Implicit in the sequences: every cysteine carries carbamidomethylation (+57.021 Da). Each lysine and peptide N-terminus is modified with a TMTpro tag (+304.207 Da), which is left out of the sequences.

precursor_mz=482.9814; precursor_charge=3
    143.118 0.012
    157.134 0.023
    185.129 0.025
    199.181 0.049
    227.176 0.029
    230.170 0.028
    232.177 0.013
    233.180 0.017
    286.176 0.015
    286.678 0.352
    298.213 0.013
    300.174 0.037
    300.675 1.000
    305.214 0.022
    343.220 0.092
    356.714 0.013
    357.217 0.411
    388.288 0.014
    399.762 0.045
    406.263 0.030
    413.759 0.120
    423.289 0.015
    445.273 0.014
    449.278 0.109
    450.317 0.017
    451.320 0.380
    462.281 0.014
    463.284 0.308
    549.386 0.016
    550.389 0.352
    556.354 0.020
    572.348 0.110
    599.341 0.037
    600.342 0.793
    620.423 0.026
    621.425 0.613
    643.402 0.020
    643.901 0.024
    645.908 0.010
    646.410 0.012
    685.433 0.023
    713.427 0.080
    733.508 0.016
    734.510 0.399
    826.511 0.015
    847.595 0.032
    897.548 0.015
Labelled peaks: 157.134 (IA-28 internal), 185.129 (IA internal), 199.181 (II-28 internal), 227.176 (II internal), 298.213 (IIA internal), 300.675 (b3(2+)), 305.214 (whole tag), 357.217 (b4(2+)), 406.263 (b1), 413.759 (b5(2+)), 445.273 (b2-18), 449.278 (b6(2+)), 451.320 (y1), 463.284 (b2), 550.389 (y2), 572.348 (a3), 600.342 (b3), 621.425 (y3), 685.433 (a4), 713.427 (b4), 734.510 (y4), 826.511 (b5), 847.595 (y5), 897.548 (b6)
Interpretation: TGHIIAVK, 0.99
Modifications: only the fixed ones | Chemical formula: C54[13C]14H117N13[15N]4O16 | Share of listed intensity explained: 85% | Bond coverage: 7 of 7 | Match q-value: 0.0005 | Protein's organism: Mus musculus | Neutral mass: 1445.922 Da | Residues whose order the peaks leave open: none

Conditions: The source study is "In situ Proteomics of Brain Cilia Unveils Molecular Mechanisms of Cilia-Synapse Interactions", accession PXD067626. Sample from Mus musculus. Conditions of this sample: extract: streptavidin-enriched biotinylated proteins; fraction: fraction 9. Enzyme used for proteolysis: trypsin. Spectra were acquired by HCD fragmentation.